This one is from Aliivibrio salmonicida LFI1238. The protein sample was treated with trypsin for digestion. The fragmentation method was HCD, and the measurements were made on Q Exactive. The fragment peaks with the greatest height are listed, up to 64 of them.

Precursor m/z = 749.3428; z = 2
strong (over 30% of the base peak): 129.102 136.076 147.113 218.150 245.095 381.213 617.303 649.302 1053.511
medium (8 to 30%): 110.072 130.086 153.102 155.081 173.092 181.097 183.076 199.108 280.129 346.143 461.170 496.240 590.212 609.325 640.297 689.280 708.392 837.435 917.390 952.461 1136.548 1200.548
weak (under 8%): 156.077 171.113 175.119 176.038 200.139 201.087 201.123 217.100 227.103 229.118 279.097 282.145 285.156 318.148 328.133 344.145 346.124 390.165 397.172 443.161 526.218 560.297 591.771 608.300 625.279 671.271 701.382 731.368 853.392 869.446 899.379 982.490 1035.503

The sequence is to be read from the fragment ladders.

The precursor at m/z 749.3428 with charge 2+ has a neutral mass of 1496.671 Da.

In the y series, reading runs from the C-terminus and begins at water plus a proton (19.018):
y1 147.113: +128.095 = K
y2 218.150: +71.037 = A
y3 381.213: +163.063 = Y
y4 496.240: +115.027 = D
y5 609.325: +113.085 = L/I
y6 708.392: +99.067 = V
y7 837.435: +129.043 = E
y8 952.461: +115.026 = D
y9 1053.511: +101.050 = T
y10 1200.548: +147.037 = M(+15.99)
Mass difference, last y ion to MH+: 297.13 = residues left unassigned

The steps fix [297.13 Da]M(+15.99)TDEVLDYAK, where a mass stands for residues that they leave open. I and L are not distinguished.

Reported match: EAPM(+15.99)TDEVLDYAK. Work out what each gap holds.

The gap of 297.13 is EAP, calculated 297.132.
Whole peptide: calculated 1496.670 Da, measured 1496.671.

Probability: 0.99
Fragment ions: {"y11^2": 649.302, "int. PM(+15.99)": 245.095, "y1": 147.113, "y9": 1053.511, "y1-H2O": 129.102, "y11-CH4SO^2": 617.303, "y3": 381.213, "immonium Y": 136.076, "y2": 218.150, "y11-H2O^2": 640.297, "y4": 496.240, "a2": 173.092, "y1-NH3": 130.086, "int. PM(+15.99)TD": 461.170, "y8": 952.461, "y5": 609.325, "int. PM(+15.99)T": 346.143, "y6": 708.392, "b3-H2O": 280.129, "y7": 837.435, "int. PM(+15.99)TDE": 590.212, "b2-H2O": 183.076, "y10": 1200.548, "int. PM(+15.99)TDEV": 689.280, "y10-CH4SO": 1136.548, "y2-H2O": 200.139, "b2": 201.087, "int. PM(+15.99)-CO": 217.100, "y2-NH3": 201.123, "int. EV": 229.118, "y9-H2O": 1035.503, "int. PM(+15.99)T-H2O": 328.133, "int. TDE": 346.124, "int. DEV": 344.145, "int. DY": 279.097, "y10-H2O^2": 591.771}